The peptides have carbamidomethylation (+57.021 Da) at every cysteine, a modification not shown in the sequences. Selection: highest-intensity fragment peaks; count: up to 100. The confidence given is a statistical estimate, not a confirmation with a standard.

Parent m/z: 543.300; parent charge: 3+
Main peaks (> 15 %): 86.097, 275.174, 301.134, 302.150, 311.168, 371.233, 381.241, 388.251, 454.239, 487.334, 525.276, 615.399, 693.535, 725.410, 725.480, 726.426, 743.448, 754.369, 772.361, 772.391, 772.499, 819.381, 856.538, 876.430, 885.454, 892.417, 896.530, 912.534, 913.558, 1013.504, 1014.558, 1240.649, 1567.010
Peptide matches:
  HYEIATGIQQVLQK (high, 99%)
Modifications: none
Formula: C73H118N20O22
Monoisotopic mass: 1626.8730 Da
Share of listed intensity explained: 65%
Bonds covered: 8 of 13
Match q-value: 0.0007
Source protein: ATP synthase subunit beta (atpD, Q9ZK81)
Location: 360-373
Organism: Helicobacter pylori
Stretches of unproven order: H1-Y2, E3-T6, Q13-K14
Assignments: immonium L/I 86.097 | y2 275.174 | b2 301.134 | y3-NH3 371.233 | y3 388.251 | y4 487.334 | y5 615.399 | y6-NH3 726.426 | y6 743.448 | b7-H2O 754.369 | b7 772.361 | y7 856.538 | b8 885.454 | y8-NH3 896.530 | y8 913.558 | b9 1013.504 | b11 1240.649

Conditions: Sample conditions: organism: Helicobacter pylori. The enzyme used for digestion was trypsin.